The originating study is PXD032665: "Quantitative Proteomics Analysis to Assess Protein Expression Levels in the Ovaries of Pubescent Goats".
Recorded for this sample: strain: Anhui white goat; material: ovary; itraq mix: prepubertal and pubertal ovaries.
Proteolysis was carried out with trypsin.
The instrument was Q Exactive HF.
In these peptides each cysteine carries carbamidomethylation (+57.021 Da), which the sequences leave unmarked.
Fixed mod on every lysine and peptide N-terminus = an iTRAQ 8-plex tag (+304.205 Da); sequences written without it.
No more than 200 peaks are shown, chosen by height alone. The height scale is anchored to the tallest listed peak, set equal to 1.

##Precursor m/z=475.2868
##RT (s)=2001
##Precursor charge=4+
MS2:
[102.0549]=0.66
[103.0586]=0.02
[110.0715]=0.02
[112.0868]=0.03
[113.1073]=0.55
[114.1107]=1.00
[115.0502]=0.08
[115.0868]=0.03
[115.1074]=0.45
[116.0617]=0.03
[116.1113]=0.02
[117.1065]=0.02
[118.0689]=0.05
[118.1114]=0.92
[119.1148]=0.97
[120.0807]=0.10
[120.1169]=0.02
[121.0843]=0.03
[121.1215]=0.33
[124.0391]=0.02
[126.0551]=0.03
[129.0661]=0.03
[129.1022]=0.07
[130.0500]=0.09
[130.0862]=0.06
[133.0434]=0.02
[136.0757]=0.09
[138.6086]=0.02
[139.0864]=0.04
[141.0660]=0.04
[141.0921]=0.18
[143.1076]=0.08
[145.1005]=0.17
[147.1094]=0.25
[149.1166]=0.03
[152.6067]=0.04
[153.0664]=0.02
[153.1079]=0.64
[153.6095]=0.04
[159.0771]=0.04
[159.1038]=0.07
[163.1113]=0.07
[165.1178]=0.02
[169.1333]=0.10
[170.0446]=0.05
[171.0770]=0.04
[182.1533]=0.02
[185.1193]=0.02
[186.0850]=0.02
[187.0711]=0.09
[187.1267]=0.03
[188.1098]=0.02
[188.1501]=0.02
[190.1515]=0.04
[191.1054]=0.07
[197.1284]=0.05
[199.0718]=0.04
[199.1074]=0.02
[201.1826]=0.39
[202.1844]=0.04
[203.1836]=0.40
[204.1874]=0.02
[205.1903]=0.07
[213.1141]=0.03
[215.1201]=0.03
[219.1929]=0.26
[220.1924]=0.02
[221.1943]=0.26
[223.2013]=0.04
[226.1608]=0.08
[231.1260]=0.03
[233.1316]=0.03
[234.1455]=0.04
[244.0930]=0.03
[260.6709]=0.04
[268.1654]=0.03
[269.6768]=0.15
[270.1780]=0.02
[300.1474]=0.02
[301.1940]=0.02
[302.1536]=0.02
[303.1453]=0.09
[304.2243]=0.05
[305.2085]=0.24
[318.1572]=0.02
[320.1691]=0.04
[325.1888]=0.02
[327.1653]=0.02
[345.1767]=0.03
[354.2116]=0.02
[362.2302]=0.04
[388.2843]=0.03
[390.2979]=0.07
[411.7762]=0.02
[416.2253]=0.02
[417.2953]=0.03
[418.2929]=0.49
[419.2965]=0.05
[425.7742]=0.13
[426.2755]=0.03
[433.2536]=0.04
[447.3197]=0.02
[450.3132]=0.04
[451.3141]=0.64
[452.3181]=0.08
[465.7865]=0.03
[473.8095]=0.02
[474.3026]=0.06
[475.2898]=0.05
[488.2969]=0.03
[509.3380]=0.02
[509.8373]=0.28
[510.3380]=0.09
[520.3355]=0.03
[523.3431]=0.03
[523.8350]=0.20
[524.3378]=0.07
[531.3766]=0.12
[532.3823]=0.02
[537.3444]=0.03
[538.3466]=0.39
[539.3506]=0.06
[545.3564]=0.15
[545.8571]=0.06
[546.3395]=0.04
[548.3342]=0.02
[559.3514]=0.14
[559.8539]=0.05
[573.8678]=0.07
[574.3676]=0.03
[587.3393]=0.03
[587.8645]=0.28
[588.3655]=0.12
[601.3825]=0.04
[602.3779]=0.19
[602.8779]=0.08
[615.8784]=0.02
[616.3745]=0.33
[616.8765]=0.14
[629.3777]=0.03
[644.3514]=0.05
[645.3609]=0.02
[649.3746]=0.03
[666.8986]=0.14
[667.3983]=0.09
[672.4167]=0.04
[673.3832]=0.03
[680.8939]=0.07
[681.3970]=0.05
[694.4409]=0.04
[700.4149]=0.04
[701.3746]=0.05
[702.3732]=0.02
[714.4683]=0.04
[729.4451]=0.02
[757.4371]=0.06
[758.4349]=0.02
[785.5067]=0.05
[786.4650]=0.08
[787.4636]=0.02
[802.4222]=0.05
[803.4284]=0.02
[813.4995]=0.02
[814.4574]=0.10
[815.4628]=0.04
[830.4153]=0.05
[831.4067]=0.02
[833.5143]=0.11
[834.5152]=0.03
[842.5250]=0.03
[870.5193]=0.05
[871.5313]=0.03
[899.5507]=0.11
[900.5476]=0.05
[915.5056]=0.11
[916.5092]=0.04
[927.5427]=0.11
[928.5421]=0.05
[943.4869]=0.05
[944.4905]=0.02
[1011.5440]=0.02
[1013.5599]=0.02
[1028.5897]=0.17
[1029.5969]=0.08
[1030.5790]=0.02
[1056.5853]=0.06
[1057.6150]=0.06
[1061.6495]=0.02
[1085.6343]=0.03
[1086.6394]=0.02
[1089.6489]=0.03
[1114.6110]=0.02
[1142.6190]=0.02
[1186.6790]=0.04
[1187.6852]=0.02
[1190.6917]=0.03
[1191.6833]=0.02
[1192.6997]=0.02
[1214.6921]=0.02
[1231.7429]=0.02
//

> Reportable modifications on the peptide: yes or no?
Negative.

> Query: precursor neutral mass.
The m/z less the proton mass (1.00728), all multiplied by 4, is 1897.118 Da.

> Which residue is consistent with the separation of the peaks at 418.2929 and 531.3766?
The gap equals 113.0837 and corresponds to leucine or isoleucine (L/I), which has a residue mass of 113.0841.

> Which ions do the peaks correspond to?
451.3141 is y1, 226.1608 is y1²⁺, 538.3466 is y2, 269.6768 is y2²⁺, 418.2929 is b1, 531.3766 is b2, 694.4409 is b3, 425.7742 is b4²⁺, 523.8350 is b6²⁺, 559.3514 is b7²⁺, 587.8645 is b8²⁺, 1231.7429 is b9, 616.3745 is b9²⁺, 680.8939 is b10²⁺, 520.3355 is y2-H2O, 260.6709 is y2-H2O²⁺, 649.3746 is y3-H2O, 325.1888 is y3-H2O²⁺, 1030.5790 is y8-H2O, 1186.6790 is y9-H2O, 833.5143 is b4-NH3, 465.7865 is b5-NH3²⁺, 390.2979 is a1, 186.0850 is internal-AGG, 244.0930 is internal-GGE, 268.1654 is internal-PVA, 433.2536 is internal-IYR, 102.0549 is Imm-E, 112.0868 is Imm-R-NH3, 136.0757 is Imm-Y, 305.2085 is cleaved tag, 113.1073 is reporter, 114.1107 is reporter, 115.1074 is reporter, 116.1113 is reporter, 117.1065 is reporter, 118.1114 is reporter, 119.1148 is reporter, 120.1169 is reporter, 121.1215 is reporter, 103.0586 is Imm-E 13C, 270.1780 is y2²⁺ 13C, 419.2965 is b1 13C, 426.2755 is b4²⁺ 13C, 452.3181 is y1 13C, 524.3378 is b6²⁺ 13C, 532.3823 is b2 13C, 539.3506 is y2 13C, 559.8539 is b7²⁺ 13C, 588.3655 is b8²⁺ 13C, 616.8765 is b9²⁺ 13C, 681.3970 is b10²⁺ 13C, 834.5152 is b4-NH3 13C, 1187.6852 is y9-H2O 13C

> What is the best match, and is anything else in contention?
1. IIYRPVAGGESK (confidence 0.99)

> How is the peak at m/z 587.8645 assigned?
m/z 587.8645 is due to b8²⁺, that is, the first 8 residues (IIYRPVAG), charge 2+.

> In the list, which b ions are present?
b1, b2, b3, b4, b6, b7, b8, b9 and b10.